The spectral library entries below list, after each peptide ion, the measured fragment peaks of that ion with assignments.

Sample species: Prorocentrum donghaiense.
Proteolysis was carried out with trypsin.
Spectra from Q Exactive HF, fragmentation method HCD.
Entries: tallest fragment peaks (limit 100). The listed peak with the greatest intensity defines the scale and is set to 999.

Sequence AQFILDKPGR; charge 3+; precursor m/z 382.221
101.071(66) (Q immonium)
104.053(164)
118.981(49)
120.081(999) (F immonium)
123.583(42)
127.087(42) (int PG-CO)
129.102(614)
136.076(103)
143.082(59)
143.118(182)
155.081(49) (int PG)
157.133(296)
165.102(74) (y3^2)
166.050(107)
171.112(45)
172.107(42) (a2)
173.130(70)
175.119(265) (y1)
183.076(258) (b2-NH3)
185.129(62)
199.180(49)
200.103(218) (b2)
207.113(89)
219.399(75)
226.118(78)
231.112(47)
232.141(52) (y2)
233.164(585) (int FI-CO)
261.159(175) (int FI)
304.375(98)
329.192(452) (y3)
457.287(558) (y4)
482.303(65)
572.312(363) (y5)
579.326(105)
685.398(357) (y6)
Est. probability: 0.99